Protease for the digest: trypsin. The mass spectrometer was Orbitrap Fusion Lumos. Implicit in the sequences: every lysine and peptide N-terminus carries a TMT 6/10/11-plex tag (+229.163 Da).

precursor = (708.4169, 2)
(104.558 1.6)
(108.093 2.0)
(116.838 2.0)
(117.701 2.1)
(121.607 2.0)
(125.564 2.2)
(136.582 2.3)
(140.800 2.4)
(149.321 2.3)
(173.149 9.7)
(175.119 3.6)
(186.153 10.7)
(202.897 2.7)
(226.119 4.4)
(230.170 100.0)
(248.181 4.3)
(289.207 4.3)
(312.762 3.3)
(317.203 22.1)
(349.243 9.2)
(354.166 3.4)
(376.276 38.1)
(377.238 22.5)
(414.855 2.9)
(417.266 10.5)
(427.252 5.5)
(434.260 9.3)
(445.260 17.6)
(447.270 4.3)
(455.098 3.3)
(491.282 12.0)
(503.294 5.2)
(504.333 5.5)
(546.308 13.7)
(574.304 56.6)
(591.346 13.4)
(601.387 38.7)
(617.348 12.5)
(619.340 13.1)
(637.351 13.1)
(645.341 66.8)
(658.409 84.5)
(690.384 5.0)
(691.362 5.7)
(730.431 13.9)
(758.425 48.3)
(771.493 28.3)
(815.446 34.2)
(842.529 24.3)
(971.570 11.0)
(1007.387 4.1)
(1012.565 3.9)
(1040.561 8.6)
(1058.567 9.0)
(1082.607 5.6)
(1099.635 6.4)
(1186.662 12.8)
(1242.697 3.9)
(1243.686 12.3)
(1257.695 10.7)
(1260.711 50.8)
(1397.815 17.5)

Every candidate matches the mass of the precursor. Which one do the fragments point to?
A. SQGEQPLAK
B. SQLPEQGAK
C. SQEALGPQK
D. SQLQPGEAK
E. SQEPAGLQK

SQEALGPQK (C). In terms of matched b and y ions, the counts are 6 for A, 7 for B, 15 for C, 7 for D and 9 for E.

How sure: 0.99
Fragment assignments:
ion	m/z
internal PQ	226.119
cleaved tag	230.170
a1	289.207
b1	317.203
y1	376.276
a2	417.266
b2-H2O	427.252
b2	445.260
y2	504.333
a3	546.308
b3	574.304
y3	601.387
a4	617.348
b4	645.341
y4	658.409
a5	730.431
b5	758.425
y5	771.493
b6	815.446
y6	842.529
y7	971.570
a8	1012.565
b8	1040.561
y8-NH3	1082.607
y8	1099.635